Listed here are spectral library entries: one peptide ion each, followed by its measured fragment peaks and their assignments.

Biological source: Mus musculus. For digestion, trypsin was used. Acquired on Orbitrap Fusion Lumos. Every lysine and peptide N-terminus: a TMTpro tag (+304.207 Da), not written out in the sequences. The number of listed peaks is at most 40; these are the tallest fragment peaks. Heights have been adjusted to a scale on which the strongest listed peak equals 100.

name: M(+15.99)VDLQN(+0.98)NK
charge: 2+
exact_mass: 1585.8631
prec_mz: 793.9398
Mz: [214.082,230.170,232.177,277.220,283.103,284.160,301.114,305.214,388.252,388.288,396.189,399.188,433.309,451.320,452.250,487.319,506.787,565.363,602.347,666.342,680.389,715.432,747.469,753.429,808.450,812.377,843.488,861.501,862.457,870.537,921.531,958.517,1022.509,1036.559,1344.712,1361.738,1362.737,1426.727,1430.750,1522.873]
rel: [8,30,9,9,14,9,14,29,13,16,9,8,20,31,18,15,7,96,57,19,55,21,17,11,13,19,28,8,15,9,15,54,15,15,11,17,59,11,8,100]
annotation: [null,null,null,null,null,null,null,"whole tag",null,null,null,null,"y(1)-H2O+","y(1)+","b(1)+","b(2)-CH4SO+",null,"y(2)+","b(3)-CH4SO+","b(3)+","y(3)+","b(4)-CH4SO+",null,null,"y(4)+",null,"b(5)-CH4SO+",null,null,null,"y(5)+","b(6)-CH4SO+","b(6)+","y(6)+",null,null,null,null,null,null]
Estimated confidence: confident, 99%

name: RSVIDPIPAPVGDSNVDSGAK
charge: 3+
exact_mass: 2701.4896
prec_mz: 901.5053
Mz: [169.097,169.133,175.119,197.128,230.170,266.150,305.214,366.756,369.176,388.288,402.275,418.298,451.319,522.358,570.252,579.377,630.389,666.409,715.389,720.407,732.503,760.497,781.435,784.347,803.542,857.515,858.500,875.526,880.507,972.580,1057.666,1081.583,1085.661,1182.713,1225.755,1253.620,1253.754,1449.748,1674.770,1738.767]
rel: [4,9,4,4,7,3,6,3,7,3,3,4,16,6,3,11,3,19,3,4,4,3,19,3,4,4,8,100,4,12,25,3,25,4,7,4,12,9,13,5]
annotation: ["internal PA","internal PV-CO",null,"internal PV",null,"internal PAP","whole tag",null,"internal PVGD",null,null,null,"y(1)+","y(2)+","internal PVGDSN","y(3)+","b(3)-NH3+","y(4)+",null,null,"a(4)+","b(4)+","y(5)+",null,null,"b(5)-H2O+","b(5)-NH3+","b(5)+","y(6)+","b(6)+","a(7)+","y(8)+","b(7)+","b(8)+","a(9)+","y(10)+","b(9)+","y(12)+",null,null]
Estimated confidence: confident, 99%

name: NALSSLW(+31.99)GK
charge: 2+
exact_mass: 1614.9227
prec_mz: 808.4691
Mz: [110.071,120.080,175.118,230.169,232.176,233.179,305.213,323.224,388.287,418.298,419.256,451.318,462.298,490.293,508.340,531.379,603.376,690.408,709.382,726.408,729.514,759.430,776.441,777.439,839.489,890.525,907.548,926.524,1013.554,1108.592,1126.634,1197.669,1291.715,1311.711,1386.757,1437.768,1441.783,1454.783,1455.786,1597.911]
rel: [12,11,17,54,12,31,65,13,22,26,52,51,26,66,29,13,55,39,27,37,11,16,10,34,18,22,21,27,53,18,15,18,12,13,21,16,13,44,100,16]
annotation: [null,null,null,null,null,null,"whole tag",null,null,null,"b(1)+","y(1)+","a(2)+","b(2)+","y(2)+",null,"b(3)+","b(4)+","y(3)-NH3+","y(3)+",null,"b(5)-H2O+",null,"b(5)+","y(4)+","b(6)+",null,"y(5)+","y(6)+","b(7)+","y(7)+","y(8)+",null,null,null,null,null,null,null,null]
Estimated confidence: fairly confident, 90%

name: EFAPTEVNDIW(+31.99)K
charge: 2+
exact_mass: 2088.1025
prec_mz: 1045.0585
Mz: [120.009,149.199,149.209,149.227,149.237,175.119,193.390,230.170,240.666,305.196,305.214,406.262,418.297,434.257,451.320,481.229,534.326,544.724,581.324,652.362,669.388,782.472,823.465,889.385,922.452,1011.540,1194.625,1308.651,1437.750,1559.617,1599.655,1738.328,1935.898]
rel: [11,14,19,12,12,19,16,36,15,15,65,21,26,79,33,17,16,15,54,100,19,26,21,23,18,21,19,24,26,23,17,17,19]
annotation: [null,null,null,null,null,null,null,null,null,null,"whole tag","a(1)+",null,"b(1)+","y(1)+",null,null,null,"b(2)+","b(3)+","y(2)+","y(3)+",null,null,null,"y(5)+",null,null,"y(9)+",null,null,null,null]
Estimated confidence: fairly confident, 90%

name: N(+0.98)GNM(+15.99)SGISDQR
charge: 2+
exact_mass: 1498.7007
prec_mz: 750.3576
Mz: [158.092,175.119,230.169,269.123,285.166,286.151,303.177,305.214,323.225,348.257,392.246,418.205,420.241,520.302,563.310,663.321,674.340,675.341,691.412,742.846,762.373,770.344,818.394,903.481,931.476,999.454,1016.473,1080.473,1113.498,1131.495,1133.535,1197.536,1260.574,1274.574,1275.571,1278.579,1339.571,1343.582,1364.674,1435.707]
rel: [3,16,8,3,5,11,100,8,6,4,4,3,43,3,14,4,4,11,5,4,6,6,7,4,3,5,53,11,3,7,17,9,4,11,25,22,6,7,7,83]
annotation: ["y(1)-NH3+","y(1)+",null,null,"y(2)-H2O+","y(2)-NH3+","y(2)+","whole tag",null,null,"a(1)+","y(3)+","b(1)+",null,"a(3)+",null,"b(4)-CH4SO+","y(6)+",null,null,"y(7)+",null,"b(6)-CH4SO+",null,"b(7)-CH4SO+",null,"y(10)-CH4SO+","y(10)+",null,null,"b(9)-CH4SO+","b(9)+",null,null,null,null,null,null,null,null]
Estimated confidence: confident, 99%